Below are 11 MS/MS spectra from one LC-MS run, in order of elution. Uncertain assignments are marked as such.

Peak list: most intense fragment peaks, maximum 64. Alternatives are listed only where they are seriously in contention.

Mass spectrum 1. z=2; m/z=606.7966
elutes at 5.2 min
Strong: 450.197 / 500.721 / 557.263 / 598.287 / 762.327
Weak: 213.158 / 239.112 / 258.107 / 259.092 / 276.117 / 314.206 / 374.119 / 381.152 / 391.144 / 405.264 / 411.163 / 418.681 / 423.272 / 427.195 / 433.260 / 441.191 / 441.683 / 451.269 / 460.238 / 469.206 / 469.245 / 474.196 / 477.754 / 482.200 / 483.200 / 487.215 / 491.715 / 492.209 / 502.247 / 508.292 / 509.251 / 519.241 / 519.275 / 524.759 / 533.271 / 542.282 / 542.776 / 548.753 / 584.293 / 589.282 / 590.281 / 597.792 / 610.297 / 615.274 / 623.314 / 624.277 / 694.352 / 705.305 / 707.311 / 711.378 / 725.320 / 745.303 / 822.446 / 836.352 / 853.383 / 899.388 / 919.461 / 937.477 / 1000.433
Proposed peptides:
1. VITHGDAKDQE | 0.90
Peak labels: 276.117 = y2 +QE | 391.144 = y3 +D | 519.241 = y4 +K | 590.281 = y5 +A | 705.305 = y6 +D | 762.327 = y7 +G | 899.388 = y8 +H | 450.197 = y8 2+ | 1000.433 = y9 +T | 500.721 = y9 2+ | 557.263 = y10 2+ +I | 213.158 = b2 +VI | 314.206 = b3 +T | 451.269 = b4 +H | 508.292 = b5 +G | 623.314 = b6 +D | 694.352 = b7 +A | 822.446 = b8 +K | 937.477 = b9 +D | 469.245 = b9 2+ | 533.271 = b10 2+ +Q | 258.107 = y2-H2O | 259.092 = y2-NH3 | 374.119 = y3-NH3 | 745.303 = y7-NH3 | 441.191 = y8-H2O 2+ | 441.683 = y8-NH3 2+ | 491.715 = y9-H2O 2+ | 492.209 = y9-NH3 2+ | 548.753 = y10-NH3 2+ | 433.260 = b4-H2O | 919.461 = b9-H2O | 460.238 = b9-H2O 2+ | 524.759 = b10-NH3 2+ | 423.272 = a4 | 597.792 = parent-H2O 2+ | 598.287 = parent-NH3 2+ | 239.112 = internal TH | 381.152 = internal HGDA | 411.163 = internal THGD

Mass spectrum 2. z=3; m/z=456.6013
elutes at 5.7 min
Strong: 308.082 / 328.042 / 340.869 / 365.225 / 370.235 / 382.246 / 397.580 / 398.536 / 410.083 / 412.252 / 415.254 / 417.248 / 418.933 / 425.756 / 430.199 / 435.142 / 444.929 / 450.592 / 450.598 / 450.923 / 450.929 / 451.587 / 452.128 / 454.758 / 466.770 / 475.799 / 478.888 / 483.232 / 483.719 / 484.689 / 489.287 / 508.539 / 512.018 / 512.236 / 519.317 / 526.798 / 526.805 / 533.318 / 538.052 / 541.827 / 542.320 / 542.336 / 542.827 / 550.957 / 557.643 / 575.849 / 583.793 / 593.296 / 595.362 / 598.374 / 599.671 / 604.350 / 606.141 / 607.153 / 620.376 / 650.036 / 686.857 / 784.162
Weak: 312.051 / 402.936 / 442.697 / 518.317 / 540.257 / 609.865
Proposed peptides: not identified

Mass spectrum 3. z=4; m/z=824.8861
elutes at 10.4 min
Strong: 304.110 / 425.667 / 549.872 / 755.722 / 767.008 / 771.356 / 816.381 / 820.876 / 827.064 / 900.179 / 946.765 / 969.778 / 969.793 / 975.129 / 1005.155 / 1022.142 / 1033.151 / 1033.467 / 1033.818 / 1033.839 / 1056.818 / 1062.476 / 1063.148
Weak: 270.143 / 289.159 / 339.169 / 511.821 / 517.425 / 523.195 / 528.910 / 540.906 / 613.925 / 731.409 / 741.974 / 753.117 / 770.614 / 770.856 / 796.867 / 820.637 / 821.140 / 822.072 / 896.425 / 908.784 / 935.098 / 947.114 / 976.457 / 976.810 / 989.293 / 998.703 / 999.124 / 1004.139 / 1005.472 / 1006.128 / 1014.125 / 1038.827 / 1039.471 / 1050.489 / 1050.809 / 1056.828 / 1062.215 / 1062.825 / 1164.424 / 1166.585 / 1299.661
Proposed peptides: no peptide assigned

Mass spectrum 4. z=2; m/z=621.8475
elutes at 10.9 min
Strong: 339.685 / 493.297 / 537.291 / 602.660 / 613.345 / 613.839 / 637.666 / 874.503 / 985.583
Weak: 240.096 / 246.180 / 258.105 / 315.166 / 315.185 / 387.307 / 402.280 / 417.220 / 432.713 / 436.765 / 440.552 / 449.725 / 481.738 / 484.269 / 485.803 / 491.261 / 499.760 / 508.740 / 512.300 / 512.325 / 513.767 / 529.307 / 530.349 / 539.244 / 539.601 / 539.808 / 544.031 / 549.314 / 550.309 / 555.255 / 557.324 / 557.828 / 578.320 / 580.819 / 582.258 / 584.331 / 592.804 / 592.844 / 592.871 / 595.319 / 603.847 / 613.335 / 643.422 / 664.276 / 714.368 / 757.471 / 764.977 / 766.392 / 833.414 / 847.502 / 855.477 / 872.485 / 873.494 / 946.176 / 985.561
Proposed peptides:
1. EQIDNLQRVK | 0.99
Peak labels: 246.180 = y2 +VK | 402.280 = y3 +R | 530.349 = y4 +Q | 643.422 = y5 +L | 757.471 = y6 +N | 872.485 = y7 +D | 985.583 = y8 +I | 493.297 = y8 2+ | 557.324 = y9 2+ +Q | 258.105 = b2 +EQ | 855.477 = y7-NH3 | 240.096 = b2-H2O | 582.258 = b5-H2O | 613.335 = parent-NH3 2+

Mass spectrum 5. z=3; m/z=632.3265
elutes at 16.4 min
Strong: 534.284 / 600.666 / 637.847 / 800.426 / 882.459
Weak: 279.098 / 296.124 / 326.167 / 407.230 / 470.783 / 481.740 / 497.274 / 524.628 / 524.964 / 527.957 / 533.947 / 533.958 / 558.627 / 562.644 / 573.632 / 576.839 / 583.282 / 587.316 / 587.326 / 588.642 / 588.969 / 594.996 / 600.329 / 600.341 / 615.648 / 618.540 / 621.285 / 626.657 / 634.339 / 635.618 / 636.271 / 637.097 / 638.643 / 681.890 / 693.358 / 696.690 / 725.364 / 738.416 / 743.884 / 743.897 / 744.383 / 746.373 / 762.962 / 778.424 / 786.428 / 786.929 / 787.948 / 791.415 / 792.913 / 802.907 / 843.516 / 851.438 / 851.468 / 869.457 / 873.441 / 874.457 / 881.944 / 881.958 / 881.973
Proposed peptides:
1. KHNNHMAKVLTPDLYN | 0.90
Peak labels: 296.124 = y2 +YN | 621.285 = y5 +PDL | 587.316 = b10 2+ | 637.847 = b11 2+ +T | 743.884 = b13 2+ +PD | 800.426 = b14 2+ +L | 881.958 = b15 2+ +Y | 279.098 = y2-NH3 | 791.415 = b14-H2O 2+ | 873.441 = b15-NH3 2+ | 744.383 = b13 2+ isotope

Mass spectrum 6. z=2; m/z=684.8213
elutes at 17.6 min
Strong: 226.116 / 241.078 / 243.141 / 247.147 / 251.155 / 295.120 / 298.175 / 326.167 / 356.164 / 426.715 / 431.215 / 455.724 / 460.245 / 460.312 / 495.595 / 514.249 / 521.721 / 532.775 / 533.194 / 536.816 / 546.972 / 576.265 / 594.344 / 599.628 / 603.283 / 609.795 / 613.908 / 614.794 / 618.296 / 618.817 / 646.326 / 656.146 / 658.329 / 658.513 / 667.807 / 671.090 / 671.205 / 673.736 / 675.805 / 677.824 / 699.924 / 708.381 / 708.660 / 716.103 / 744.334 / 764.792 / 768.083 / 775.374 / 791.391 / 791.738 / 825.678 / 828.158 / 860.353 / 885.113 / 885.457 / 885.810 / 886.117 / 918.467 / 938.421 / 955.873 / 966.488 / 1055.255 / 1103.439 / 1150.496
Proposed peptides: unknown

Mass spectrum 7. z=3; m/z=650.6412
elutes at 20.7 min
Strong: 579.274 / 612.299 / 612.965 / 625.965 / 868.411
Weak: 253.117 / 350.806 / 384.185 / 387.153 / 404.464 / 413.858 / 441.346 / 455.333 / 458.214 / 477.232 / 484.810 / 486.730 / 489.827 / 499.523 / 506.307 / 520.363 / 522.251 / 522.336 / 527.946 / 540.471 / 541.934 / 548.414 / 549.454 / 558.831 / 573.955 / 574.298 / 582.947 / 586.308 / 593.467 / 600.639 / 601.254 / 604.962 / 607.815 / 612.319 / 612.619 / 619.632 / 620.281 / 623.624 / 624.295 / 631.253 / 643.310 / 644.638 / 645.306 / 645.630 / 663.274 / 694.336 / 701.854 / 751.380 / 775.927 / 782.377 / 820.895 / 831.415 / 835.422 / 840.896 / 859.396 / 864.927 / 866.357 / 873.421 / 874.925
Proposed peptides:
1. DVGDWRKNIEEKSGMEG | 0.90
Peak labels: 866.357 = y8 | 868.411 = y15 2+ | 579.274 = y15 3+ | 612.299 = y16 3+ +V | 387.153 = b4 | 873.421 = b15 2+ | 477.232 = b8-H2O 2+ | 644.638 = parent-H2O 3+ | 458.214 = internal DWR | 586.308 = internal DWRK

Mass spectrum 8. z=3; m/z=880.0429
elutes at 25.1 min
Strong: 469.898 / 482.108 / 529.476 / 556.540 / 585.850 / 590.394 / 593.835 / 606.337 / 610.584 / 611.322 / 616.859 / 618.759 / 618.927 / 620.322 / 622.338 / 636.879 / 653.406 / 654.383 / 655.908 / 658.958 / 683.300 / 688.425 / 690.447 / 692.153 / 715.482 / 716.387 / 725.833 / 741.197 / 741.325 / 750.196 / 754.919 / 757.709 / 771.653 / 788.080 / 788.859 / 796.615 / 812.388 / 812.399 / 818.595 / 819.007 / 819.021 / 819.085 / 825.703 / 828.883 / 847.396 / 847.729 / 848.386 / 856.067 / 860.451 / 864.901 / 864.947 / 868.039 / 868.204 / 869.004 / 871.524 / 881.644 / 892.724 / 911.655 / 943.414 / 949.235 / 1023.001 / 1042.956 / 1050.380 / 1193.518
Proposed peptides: unknown

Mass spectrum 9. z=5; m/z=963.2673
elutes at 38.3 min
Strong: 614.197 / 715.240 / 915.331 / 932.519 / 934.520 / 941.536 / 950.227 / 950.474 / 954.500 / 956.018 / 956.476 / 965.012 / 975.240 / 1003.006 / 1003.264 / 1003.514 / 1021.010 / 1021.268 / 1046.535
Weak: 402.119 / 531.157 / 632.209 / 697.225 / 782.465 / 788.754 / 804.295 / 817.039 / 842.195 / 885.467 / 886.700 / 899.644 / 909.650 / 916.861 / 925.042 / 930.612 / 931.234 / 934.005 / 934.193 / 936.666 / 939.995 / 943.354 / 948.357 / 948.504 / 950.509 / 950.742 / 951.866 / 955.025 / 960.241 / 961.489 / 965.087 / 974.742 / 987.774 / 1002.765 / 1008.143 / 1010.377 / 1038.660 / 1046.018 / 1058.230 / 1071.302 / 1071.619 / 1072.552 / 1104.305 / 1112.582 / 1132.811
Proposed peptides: not identified

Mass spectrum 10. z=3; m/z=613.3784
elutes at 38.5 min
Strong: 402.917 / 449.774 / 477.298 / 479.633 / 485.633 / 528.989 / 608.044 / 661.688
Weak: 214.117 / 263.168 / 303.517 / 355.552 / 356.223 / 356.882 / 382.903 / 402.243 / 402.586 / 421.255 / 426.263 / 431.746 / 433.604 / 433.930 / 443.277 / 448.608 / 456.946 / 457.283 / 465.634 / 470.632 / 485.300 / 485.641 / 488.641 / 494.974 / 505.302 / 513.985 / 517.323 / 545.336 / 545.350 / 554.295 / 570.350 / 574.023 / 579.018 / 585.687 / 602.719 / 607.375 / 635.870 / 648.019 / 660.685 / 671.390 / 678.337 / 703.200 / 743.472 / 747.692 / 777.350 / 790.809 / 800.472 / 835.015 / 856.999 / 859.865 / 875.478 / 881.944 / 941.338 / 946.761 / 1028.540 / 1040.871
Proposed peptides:
1. INGLINKVNISNISIII | 0.55
Peak labels: 607.375 = y11 2+

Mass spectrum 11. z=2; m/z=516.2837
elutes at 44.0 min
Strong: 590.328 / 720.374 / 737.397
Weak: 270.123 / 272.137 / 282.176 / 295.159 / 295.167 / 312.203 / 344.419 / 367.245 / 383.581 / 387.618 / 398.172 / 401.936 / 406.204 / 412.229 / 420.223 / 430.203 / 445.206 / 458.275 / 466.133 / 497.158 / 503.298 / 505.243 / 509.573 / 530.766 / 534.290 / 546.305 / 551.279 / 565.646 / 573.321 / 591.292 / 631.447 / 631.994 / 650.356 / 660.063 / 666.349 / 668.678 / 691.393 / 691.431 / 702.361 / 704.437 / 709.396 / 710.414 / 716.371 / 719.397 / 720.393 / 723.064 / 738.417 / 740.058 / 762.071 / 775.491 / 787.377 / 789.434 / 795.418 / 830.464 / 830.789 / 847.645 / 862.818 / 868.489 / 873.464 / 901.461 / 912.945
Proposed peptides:
1. KNIFSFYL | 0.45
Peak labels: 295.167 = y2 +YL | 503.298 = b4 | 590.328 = b5 +S | 737.397 = b6 +F | 719.397 = b6-H2O | 720.374 = b6-NH3 | 398.172 = internal SFY

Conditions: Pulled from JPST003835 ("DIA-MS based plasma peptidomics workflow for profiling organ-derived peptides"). The sample was sourced from Mus musculus. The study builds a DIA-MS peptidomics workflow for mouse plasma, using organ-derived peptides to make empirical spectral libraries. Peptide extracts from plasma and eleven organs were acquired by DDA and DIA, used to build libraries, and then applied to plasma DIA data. The sample: material: muscle; extract: endogenous peptide extract. Undigested sample; no protease applied. Run on timsTOF HT.